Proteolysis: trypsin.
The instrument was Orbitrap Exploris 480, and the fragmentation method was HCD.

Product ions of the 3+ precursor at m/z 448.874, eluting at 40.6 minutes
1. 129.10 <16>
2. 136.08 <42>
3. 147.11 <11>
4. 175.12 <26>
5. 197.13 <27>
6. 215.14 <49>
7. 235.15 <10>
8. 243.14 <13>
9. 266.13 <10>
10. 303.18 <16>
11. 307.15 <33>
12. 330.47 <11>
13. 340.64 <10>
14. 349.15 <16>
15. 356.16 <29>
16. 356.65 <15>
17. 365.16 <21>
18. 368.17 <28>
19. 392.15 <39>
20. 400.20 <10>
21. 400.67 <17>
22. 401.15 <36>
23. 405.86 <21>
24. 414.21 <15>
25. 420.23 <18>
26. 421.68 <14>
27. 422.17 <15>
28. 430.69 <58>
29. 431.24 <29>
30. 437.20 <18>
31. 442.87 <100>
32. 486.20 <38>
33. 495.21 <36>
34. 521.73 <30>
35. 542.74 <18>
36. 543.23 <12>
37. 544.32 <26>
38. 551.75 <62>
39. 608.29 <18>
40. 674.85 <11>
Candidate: ELLEYDLQQR and a calcium ion in place of two protons (+37.947 Da), position not fixed by the fragments
Estimated probability: 90%
Other possibilities: nothing close
Fragment matches: y1 = 175.12 | y2 = 303.18 | y3 = 431.24 | y4 = 544.32 | y5^2+ = 349.15 | y6^2+ = 430.69 | y7^2+ = 495.21 | y7^3+ = 330.47 | y8^2+ = 551.75 | y8^3+ = 368.17 | y9^2+ = 608.29 | y9^3+ = 405.86 | b2 = 243.14 | y3-17 = 414.21 | y5-17^2+ = 340.64 | y6-18^2+ = 421.68 | y6-17^2+ = 422.17 | y7-18^2+ = 486.20 | y8-18^2+ = 542.74 | y8-17^2+ = 543.23 | a2 = 215.14 | p-18^3+ = 442.87 | imm. Y = 136.08